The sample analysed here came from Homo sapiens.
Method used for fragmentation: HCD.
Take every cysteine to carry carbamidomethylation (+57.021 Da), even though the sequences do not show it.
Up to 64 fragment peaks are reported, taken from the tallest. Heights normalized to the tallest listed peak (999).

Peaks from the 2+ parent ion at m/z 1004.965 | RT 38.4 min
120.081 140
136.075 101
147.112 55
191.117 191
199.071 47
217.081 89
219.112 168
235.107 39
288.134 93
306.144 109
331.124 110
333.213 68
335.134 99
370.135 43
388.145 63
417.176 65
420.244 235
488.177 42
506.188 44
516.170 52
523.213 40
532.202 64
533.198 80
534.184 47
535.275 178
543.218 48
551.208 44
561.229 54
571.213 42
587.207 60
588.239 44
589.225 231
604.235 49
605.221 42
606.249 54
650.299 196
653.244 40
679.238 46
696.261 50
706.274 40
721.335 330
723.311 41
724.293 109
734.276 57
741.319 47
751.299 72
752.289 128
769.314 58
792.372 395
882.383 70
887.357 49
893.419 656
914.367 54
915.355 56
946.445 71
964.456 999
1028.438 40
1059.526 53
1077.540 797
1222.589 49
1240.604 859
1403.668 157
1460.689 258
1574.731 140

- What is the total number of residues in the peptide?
  Residues: 19.

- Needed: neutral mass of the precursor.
  By the relation M = (m/z − 1.00728) × 2, M is 2007.915 Da.

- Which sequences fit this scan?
  AFSENGYYLATAADDSSVK
Confidence: 90%
Could also be: none close

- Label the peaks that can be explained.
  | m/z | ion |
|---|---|
| 120.08 | imm F |
| 136.08 | imm Y |
| 147.11 | y1 |
| 191.12 | a2 |
| 199.07 | int(SE-H2O) |
| 217.08 | int(SE) |
| 219.11 | b2 |
| 235.11 | int(FS) |
| 288.13 | b3-H2O |
| 306.14 | b3 |
| 331.12 | int(SEN) |
| 333.21 | y3 |
| 335.13 | int(NGY) |
| 388.15 | int(SENG) |
| 417.18 | b4-H2O |
| 420.24 | y4 |
| 532.20 | b5-NH3 |
| 535.28 | y5 |
| 588.24 | b6-H2O |
| 589.23 | b6-NH3 |
| 606.25 | b6 |
| 650.30 | y6 |
| 721.34 | y7 |
| 741.32 | a7 |
| 751.30 | b7-H2O |
| 752.29 | b7-NH3 |
| 769.31 | b7 |
| 792.37 | y8 |
| 893.42 | y9 |
| 914.37 | b8-H2O |
| 915.36 | b8-NH3 |
| 946.45 | y10-H2O |
| 964.46 | y10 |
| 1028.44 | b9-NH3 |
| 1059.53 | y11-H2O |
| 1077.54 | y11 |
| 1222.59 | y12-H2O |
| 1240.60 | y12 |
| 1403.67 | y13 |
| 1460.69 | y14 |
| 1574.73 | y15 |